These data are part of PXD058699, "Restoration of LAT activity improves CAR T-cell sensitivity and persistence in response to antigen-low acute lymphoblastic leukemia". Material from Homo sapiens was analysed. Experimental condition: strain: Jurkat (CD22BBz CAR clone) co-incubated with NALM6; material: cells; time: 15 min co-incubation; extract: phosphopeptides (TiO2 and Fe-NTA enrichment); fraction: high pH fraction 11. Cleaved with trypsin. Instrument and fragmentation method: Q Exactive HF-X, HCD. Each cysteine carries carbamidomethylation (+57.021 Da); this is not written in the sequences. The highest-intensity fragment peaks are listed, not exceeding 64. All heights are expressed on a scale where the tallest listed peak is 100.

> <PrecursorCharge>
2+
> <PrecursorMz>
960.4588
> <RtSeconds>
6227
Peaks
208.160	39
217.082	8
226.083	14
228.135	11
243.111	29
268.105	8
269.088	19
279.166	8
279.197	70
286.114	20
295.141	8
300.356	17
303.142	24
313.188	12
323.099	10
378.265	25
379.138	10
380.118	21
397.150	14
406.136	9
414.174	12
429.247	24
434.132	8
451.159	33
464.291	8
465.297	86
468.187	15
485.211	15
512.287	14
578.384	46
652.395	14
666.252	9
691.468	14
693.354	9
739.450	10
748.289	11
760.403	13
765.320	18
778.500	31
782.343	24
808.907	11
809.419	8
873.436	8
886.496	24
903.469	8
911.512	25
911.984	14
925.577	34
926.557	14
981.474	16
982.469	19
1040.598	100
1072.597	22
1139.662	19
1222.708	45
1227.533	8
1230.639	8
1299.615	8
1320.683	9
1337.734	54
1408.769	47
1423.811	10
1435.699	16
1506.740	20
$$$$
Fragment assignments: 208.160: y2 +GK[Label:2H(4)]; 279.197: y3 +A; 378.265: y4 +V; 465.297: y5 +S; 578.384: y6 +I; 691.468: y7 +I; 778.500: y8 +S; 925.577: y9 +F; 1040.598: y10 +D; 1139.662: y11 +V; 1320.683: y12 +T[Phospho]; 1435.699: y13 +D; 1506.740: y14 +A; 286.114: b3 +GNN; 414.174: b4 +Q; 485.211: b5 +A; 512.287: y10-NH3++; 1222.708: y12-H3PO4; 1337.734: y13-H3PO4; 1408.769: y14-H3PO4; 808.907: y15-H2O++; 268.105: b3-H2O; 269.088: b3-NH3; 397.150: b4-NH3; 468.187: b5-NH3; 782.343: b8-H3PO4; 228.135: int VAG; 243.111: int NQ
Top hit: GNNQADT[Phospho]VDFSIISVAGK[Label:2H(4)] [99%]
Modifications: phosphorylation on T7 and a SILAC label on K18
Formula: C78H123[2H]4N22O32P
Calculated monoisotopic mass: 1918.8975 Da
Precursor mass error: +2.9 ppm
Bonds covered: 14 of 17
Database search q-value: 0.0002
Source protein: Mediator of RNA polymerase II transcription subunit 1 (MED1, Q15648)
Species: Homo sapiens
Neutral mass: 1918.903 Da
Residues whose order the peaks leave open: G1-N3, G17-K18